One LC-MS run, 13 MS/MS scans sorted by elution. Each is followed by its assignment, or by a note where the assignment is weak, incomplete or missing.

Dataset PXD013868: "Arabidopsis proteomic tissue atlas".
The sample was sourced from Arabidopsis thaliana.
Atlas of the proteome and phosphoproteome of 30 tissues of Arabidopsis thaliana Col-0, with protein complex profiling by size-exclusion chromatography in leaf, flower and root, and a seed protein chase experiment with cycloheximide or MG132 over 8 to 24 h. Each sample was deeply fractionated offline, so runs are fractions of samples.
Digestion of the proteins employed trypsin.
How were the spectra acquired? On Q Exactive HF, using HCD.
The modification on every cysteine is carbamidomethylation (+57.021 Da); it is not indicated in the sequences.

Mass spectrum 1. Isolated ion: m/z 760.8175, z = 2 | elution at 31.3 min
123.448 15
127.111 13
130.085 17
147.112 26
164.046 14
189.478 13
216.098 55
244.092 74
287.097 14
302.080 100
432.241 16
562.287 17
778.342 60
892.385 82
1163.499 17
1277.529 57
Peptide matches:
1. NENGDVNGCEDGLK | 90%
Mods: only the fixed ones | Formula: C58H93N19O27S | Share of listed intensity explained: 71% | Neutral mass: 1519.620 Da
Labelled peaks:
147.112  y1
432.241  y4
778.342  y7
892.385  y8
1163.499  y11
1277.529  y12
244.092  b2
130.085  y1-NH3
216.098  a2
287.097  int(NGD)

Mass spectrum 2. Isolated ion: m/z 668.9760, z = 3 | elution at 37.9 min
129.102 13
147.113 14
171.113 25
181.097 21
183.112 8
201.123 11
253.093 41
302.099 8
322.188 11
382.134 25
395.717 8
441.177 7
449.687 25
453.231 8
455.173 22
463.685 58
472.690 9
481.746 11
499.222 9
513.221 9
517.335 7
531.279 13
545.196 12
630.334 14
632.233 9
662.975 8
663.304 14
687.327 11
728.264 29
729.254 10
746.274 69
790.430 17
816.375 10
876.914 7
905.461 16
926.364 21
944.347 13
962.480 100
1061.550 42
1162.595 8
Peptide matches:
1. DHEYSNPTVGDGSEKLEK | 99%
Mods: none | Formula: C84H129N23O34 | Share of listed intensity explained: 79% | Neutral mass: 2003.906 Da
Labelled peaks:
147.113  y1
517.335  y4
790.430  y7
395.717  y7++
905.461  y8
453.231  y8++
962.480  y9
481.746  y9++
1061.550  y10
531.279  y10++
1162.595  y11
630.334  y12++
876.914  y16++
253.093  b2
382.134  b3
545.196  b4
632.233  b5
746.274  b6
472.690  b8++
129.102  y1-H2O
728.264  b6-H2O
729.254  b6-NH3
926.364  b8-H2O
463.685  b8-H2O++
513.221  b9-H2O++
662.975  prec-H2O+++
663.304  prec-NH3+++
183.112  int(TV-H2O)
201.123  int(TV)

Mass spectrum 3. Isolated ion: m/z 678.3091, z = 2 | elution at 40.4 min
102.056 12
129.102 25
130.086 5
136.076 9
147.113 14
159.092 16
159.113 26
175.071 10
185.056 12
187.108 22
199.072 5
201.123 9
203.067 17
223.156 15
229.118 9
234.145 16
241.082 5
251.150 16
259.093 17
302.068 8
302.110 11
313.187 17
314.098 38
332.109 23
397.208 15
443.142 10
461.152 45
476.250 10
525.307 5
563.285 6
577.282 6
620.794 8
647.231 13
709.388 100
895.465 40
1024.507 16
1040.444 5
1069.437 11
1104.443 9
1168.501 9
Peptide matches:
1. DSEEWPSKYSK | 99%
Mods: none | Formula: C60H86N14O22 | Share of listed intensity explained: 77% | Neutral mass: 1354.604 Da
Labelled peaks:
147.113  y1
234.145  y2
397.208  y3
525.307  y4
709.388  y6
895.465  y7
1024.507  y8
577.282  y9++
620.794  y10++
203.067  b2
332.109  b3
461.152  b4
647.231  b5
129.102  y1-H2O
130.086  y1-NH3
185.056  b2-H2O
314.098  b3-H2O
443.142  b4-H2O
175.071  a2
241.082  int(EE-H2O)
259.093  int(EE)
313.187  int(PSK)
476.250  int(PSKY)
563.285  int(PSKYS)
102.056  imm E
136.076  imm Y
159.092  imm W

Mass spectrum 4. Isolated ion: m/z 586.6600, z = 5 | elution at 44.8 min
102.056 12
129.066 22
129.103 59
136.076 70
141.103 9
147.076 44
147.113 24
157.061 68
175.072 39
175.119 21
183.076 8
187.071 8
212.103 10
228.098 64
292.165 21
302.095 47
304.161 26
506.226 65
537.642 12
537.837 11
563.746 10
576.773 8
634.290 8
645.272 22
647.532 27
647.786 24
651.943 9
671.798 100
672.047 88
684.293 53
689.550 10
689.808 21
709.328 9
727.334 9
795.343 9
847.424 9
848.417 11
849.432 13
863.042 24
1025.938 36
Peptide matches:
1. SSAPGGMYKPSGGYGDKYDYGSRDEER | 90%
Mods: none | Formula: C124H181N35O46S | Share of listed intensity explained: 56% | Neutral mass: 2928.264 Da
Labelled peaks:
175.119  y1
304.161  y2
506.226  y8++
563.746  y9++
645.272  y10++
709.328  y11++
795.343  y13++
651.943  y17+++
1025.938  y18++
684.293  y18+++
863.042  y23+++
537.642  y24^5
175.072  b2
157.061  b2-H2O
228.098  b3-H2O
147.076  a2
212.103  int(PGG)
292.165  int(YK)
102.056  imm E
136.076  imm Y
537.837  y24^5 M+1

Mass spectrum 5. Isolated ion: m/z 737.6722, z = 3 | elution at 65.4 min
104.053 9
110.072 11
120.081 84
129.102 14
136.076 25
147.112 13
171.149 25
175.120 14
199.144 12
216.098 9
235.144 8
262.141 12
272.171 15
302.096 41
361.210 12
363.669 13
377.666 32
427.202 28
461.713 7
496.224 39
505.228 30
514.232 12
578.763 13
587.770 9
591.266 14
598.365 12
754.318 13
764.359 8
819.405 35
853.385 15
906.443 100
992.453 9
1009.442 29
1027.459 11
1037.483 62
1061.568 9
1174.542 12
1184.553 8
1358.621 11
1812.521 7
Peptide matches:
1. GTHSHAYVSSFMSTDEIVDK | 99%
Mods: none | Formula: C95H143N25O34S | Share of listed intensity explained: 74% | Neutral mass: 2209.995 Da
Labelled peaks:
147.112  y1
262.141  y2
361.210  y3
819.405  y7
906.443  y8
1037.483  y9
1184.553  y10
1358.621  y12
591.266  b6
754.318  b7
377.666  b7++
853.385  b8
427.202  b8++
1027.459  b10
514.232  b10++
1174.542  b11
587.770  b11++
129.102  y1-H2O
461.713  b9-H2O++
1009.442  b10-H2O
505.228  b10-H2O++
578.763  b11-H2O++
104.053  imm M
110.072  imm H
120.081  imm F
136.076  imm Y

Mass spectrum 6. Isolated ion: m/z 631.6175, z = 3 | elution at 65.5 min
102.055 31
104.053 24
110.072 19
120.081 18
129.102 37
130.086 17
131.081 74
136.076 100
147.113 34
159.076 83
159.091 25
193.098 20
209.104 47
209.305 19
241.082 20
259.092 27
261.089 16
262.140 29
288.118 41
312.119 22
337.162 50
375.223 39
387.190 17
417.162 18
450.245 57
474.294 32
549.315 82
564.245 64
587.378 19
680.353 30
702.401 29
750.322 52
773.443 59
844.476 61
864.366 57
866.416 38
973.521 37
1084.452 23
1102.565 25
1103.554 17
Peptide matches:
1. AHQLVMEGYNWCQEK | 99%
Mods: only the fixed ones | Formula: C82H121N23O25S2 | Share of listed intensity explained: 54% | Neutral mass: 1891.831 Da
Labelled peaks:
147.113  y1
564.245  y4
750.322  y5
864.366  y6
1084.452  y8
209.104  b2
337.162  b3
450.245  b4
549.315  b5
680.353  b6
866.416  b8
129.102  y1-H2O
130.086  y1-NH3
387.190  y3-NH3
261.089  int(ME)
102.055  imm E
104.053  imm M
110.072  imm H
136.076  imm Y
159.091  imm W

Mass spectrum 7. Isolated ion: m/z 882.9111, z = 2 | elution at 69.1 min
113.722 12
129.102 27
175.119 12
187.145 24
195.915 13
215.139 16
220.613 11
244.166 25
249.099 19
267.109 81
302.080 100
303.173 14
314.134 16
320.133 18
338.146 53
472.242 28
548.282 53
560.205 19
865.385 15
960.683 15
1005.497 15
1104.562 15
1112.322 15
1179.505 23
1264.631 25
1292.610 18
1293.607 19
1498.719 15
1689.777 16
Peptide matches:
1. EHAYCVYQAVWNPK | 90%
Mods: only the fixed ones | Formula: C81H113N21O22S | Share of listed intensity explained: 36% | Protein match: Peroxisome biogenesis protein 7 (PEX7, Q9XF57) | Neutral mass: 1763.808 Da
Labelled peaks:
244.166  y2
1264.631  y10
1498.719  y12
267.109  b2
338.146  b3
129.102  y1-H2O
249.099  b2-H2O
320.133  b3-H2O

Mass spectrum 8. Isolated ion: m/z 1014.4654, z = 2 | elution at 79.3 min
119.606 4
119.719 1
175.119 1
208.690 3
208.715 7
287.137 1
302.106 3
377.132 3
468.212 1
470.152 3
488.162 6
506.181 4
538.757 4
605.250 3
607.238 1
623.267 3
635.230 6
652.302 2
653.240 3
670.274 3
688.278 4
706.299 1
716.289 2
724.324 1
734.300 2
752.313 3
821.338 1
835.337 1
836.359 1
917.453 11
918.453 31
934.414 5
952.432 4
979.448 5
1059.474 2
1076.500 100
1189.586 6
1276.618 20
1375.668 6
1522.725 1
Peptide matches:
1. ESSSDFVSLPPTENFSER | 90%
Mods: none | Formula: C87H130N22O34 | Share of listed intensity explained: 68% | Neutral mass: 2026.916 Da
Labelled peaks:
175.119  y1
652.302  y5
979.448  y8
1076.500  y9
538.757  y9++
1189.586  y10
1276.618  y11
1375.668  y12
1522.725  y13
506.181  b5
653.240  b6
752.313  b7
952.432  b9
287.137  y2-NH3
1059.474  y9-NH3
488.162  b5-H2O
635.230  b6-H2O
734.300  b7-H2O
821.338  b8-H2O
934.414  b9-H2O
377.132  int(SSSD)

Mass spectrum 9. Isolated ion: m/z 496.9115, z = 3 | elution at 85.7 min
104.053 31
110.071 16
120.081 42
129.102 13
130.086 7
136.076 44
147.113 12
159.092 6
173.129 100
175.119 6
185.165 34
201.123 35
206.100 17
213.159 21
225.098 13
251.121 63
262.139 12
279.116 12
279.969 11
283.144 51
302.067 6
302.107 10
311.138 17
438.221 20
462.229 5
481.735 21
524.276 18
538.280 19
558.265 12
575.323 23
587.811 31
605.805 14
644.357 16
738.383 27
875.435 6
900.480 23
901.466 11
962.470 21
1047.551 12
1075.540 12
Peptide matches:
1. MFYFSTHSLLDK | 90%
Mods: none | Formula: C70H101N15O19S | Share of listed intensity explained: 37% | Neutral mass: 1487.713 Da
Labelled peaks:
147.113  y1
262.139  y2
900.480  y8
1047.551  y9
524.276  y9++
605.805  y10++
279.116  b2
129.102  y1-H2O
130.086  y1-NH3
251.121  a2
104.053  imm M
110.071  imm H
120.081  imm F
136.076  imm Y

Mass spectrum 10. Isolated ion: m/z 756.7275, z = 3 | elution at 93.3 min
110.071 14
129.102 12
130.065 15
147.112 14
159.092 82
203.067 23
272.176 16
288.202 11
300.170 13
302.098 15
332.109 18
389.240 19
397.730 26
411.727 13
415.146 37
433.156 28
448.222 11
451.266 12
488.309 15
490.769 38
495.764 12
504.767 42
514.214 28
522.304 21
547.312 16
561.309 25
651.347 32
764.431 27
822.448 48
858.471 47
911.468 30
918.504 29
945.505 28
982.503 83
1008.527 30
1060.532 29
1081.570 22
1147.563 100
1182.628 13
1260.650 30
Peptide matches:
1. HKETGVGLWLSDSPSWVLEK | 90%
Mods: none | Formula: C104H158N26O31 | Share of listed intensity explained: 52% | Neutral mass: 2267.161 Da
Labelled peaks:
147.112  y1
389.240  y3
488.309  y4
858.471  y7
945.505  y8
1060.532  y9
1147.563  y10
1260.650  y11
822.448  b8
411.727  b8++
1008.527  b9
504.767  b9++
561.309  b10++
129.102  y1-H2O
495.764  b9-H2O++
272.176  int(LW-CO)
300.170  int(LW)
110.071  imm H
159.092  imm W
Likely also present: SDETVAM[Oxidation]IEAYLR/2 at m/z 757.36, with b2 203.067, y2 288.202, b3 332.109, b4 433.156, y3 451.266, y4 522.304, y5 651.347, y6 764.431, y7 911.468, y8 982.503, y9 1081.570

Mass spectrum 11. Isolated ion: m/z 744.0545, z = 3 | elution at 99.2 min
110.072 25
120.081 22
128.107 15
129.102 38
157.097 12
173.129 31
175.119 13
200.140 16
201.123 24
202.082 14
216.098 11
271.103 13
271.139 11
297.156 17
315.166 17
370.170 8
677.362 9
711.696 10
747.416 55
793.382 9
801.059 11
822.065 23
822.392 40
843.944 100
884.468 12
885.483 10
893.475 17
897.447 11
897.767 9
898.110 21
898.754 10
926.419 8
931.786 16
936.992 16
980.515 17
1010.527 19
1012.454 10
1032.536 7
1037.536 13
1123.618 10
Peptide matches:
1. GVNSSVPDITHIIVDEIHER | 90%
Mods: none | Formula: C96H156N28O33 | Share of listed intensity explained: 45% | Neutral mass: 2229.142 Da
Labelled peaks:
175.119  y1
897.447  y7
1010.527  y8
1123.618  y9
843.944  y14++
893.475  y15++
936.992  y16++
980.515  y17++
1037.536  y18++
157.097  b2
271.139  b3
884.468  y15-H2O++
129.102  a2
202.082  int(NS)
677.362  int(PDITHI)
110.072  imm H

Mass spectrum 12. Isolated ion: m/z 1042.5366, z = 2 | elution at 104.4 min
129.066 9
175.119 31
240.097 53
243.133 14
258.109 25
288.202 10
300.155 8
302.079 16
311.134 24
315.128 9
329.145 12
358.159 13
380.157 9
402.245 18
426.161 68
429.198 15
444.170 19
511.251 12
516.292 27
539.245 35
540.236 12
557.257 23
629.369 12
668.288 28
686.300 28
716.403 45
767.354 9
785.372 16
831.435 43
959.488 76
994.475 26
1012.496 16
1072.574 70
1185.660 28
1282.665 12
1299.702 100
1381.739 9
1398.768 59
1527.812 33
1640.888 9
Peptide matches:
1. EQADLEVNLLQDSLNNIR | 99%
Mods: none | Formula: C87H146N26O33 | Share of listed intensity explained: 96% | Protein match: Prefoldin subunit 5 (PFD5, P57742) | Neutral mass: 2083.059 Da
Labelled peaks:
175.119  y1
288.202  y2
402.245  y3
516.292  y4
629.369  y5
716.403  y6
831.435  y7
959.488  y8
1072.574  y9
1185.660  y10
1299.702  y11
1398.768  y12
1527.812  y13
1640.888  y14
258.109  b2
329.145  b3
444.170  b4
557.257  b5
686.300  b6
785.372  b7
1012.496  b9
1282.665  y11-NH3
1381.739  y12-NH3
240.097  b2-H2O
311.134  b3-H2O
426.161  b4-H2O
539.245  b5-H2O
540.236  b5-NH3
668.288  b6-H2O
767.354  b7-H2O
994.475  b9-H2O
243.133  int(LE)
300.155  int(ADL)
315.128  int(QAD)
358.159  int(DLE)
429.198  int(ADLE)

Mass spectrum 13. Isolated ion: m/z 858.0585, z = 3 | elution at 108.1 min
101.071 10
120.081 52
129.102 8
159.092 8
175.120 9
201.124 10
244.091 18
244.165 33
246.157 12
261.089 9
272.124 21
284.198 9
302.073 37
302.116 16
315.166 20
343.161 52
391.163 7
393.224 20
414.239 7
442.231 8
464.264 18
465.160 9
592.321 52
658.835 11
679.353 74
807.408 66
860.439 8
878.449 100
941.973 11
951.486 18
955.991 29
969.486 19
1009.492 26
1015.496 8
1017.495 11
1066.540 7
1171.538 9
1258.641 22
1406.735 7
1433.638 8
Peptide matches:
1. M[Oxidation]EPHFLTVSDFDQMAQSGAAFAR | 80%
2. MEPHFLTVSDFDQM[Oxidation]AQSGAAFAR | 10%
Neutral mass: 2571.154 Da
Labelled peaks (best match):
175.120  y1
246.157  y2
393.224  y3
464.264  y4
592.321  y6
679.353  y7
807.408  y8
878.449  y9
1009.492  y10
860.439  y9-H2O
201.124  int(TV)
244.091  int(DQ)
391.163  int(FDQ)
465.160  int(SDFD)
101.071  imm Q
120.081  imm F